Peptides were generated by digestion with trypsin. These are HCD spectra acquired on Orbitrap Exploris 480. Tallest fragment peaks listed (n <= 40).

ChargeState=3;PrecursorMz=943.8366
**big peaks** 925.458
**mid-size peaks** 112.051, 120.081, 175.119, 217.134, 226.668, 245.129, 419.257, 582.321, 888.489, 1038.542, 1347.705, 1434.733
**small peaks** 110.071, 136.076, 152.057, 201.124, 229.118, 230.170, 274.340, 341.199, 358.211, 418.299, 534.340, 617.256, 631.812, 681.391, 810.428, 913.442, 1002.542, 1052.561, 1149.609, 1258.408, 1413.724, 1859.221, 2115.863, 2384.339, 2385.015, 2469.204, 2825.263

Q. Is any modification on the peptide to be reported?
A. Yes, specifically a TMTpro tag on the N-terminus.

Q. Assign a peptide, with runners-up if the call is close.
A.
  (+304.21)-NYVEDIPFLSPTFNPQEVFIR (confidence 99%)

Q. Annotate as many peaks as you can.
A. 175.119 is y1, 534.340 is y4, 888.489 is y7, 1002.542 is y8, 1149.609 is y9, 1347.705 is y11, 1434.733 is y12, 419.257 is b1, 582.321 is b2, 681.391 is b3, 810.428 is b4, 925.458 is b5, 1038.542 is b6, 201.124 is internal-LS, 217.134 is internal-PF-28, 229.118 is internal-VE, 245.129 is internal-PF, 358.211 is internal-IPF, 120.081 is immonium F, 136.076 is immonium Y

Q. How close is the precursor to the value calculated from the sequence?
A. The calculated m/z comes out at 943.8309, for an error of +6.0 ppm.

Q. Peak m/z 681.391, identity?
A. Identity of m/z 681.391: b3 - the first 3 residues (NYV), charge 1+.

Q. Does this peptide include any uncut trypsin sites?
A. No missed sites.

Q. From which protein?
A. Lysophosphatidic acid phosphatase type 6 (ACP6, Q9NPH0), residues 142 to 162.